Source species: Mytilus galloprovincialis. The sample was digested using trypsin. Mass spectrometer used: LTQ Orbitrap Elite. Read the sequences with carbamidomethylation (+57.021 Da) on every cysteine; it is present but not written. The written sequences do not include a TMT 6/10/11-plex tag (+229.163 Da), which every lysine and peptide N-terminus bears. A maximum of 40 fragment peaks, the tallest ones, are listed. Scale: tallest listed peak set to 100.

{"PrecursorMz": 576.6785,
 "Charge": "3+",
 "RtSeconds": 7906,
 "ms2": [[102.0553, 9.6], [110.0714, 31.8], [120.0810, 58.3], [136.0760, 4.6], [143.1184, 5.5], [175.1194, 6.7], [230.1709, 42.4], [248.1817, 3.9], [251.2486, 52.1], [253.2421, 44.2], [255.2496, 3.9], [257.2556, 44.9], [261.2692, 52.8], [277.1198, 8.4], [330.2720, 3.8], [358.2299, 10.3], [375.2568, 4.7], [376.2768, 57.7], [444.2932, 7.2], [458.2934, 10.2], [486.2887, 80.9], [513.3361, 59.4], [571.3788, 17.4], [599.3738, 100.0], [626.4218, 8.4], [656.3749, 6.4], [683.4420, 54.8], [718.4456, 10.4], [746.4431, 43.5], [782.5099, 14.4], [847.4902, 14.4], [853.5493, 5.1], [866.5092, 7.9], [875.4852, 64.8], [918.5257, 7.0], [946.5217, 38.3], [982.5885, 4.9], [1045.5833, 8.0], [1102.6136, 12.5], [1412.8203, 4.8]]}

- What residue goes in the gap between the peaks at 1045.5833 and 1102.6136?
  The spacing comes out at 57.0303. That corresponds to glycine (G), residue mass 57.0215.

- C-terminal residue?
  Lysine, K.

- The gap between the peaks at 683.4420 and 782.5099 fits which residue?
  The distance between the peaks is 99.0679, which fits the residue mass of valine (V), 99.0684.

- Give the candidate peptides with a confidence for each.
  GAQIFEAVGLHK 99%

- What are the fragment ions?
  imm(E) at 102.0553, imm(H) at 110.0714, imm(F) at 120.0810, whole tag at 230.1709, internal FE at 277.1198, b2 at 358.2299, y1 at 376.2768, a3 at 458.2934, b3 at 486.2887, y2 at 513.3361, a4 at 571.3788, b4 at 599.3738, y3 at 626.4218, y4 at 683.4420, a5 at 718.4456, b5 at 746.4431, y5 at 782.5099, a6 at 847.4902, y6 at 853.5493, b6 at 875.4852, a7 at 918.5257, b7 at 946.5217, y7 at 982.5885, b8 at 1045.5833, b9 at 1102.6136

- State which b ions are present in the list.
  b2, b3, b4, b5, b6, b7, b8 and b9.

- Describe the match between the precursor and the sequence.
  Taking 576.6785 as the calculated m/z, the error equals 0.0 ppm.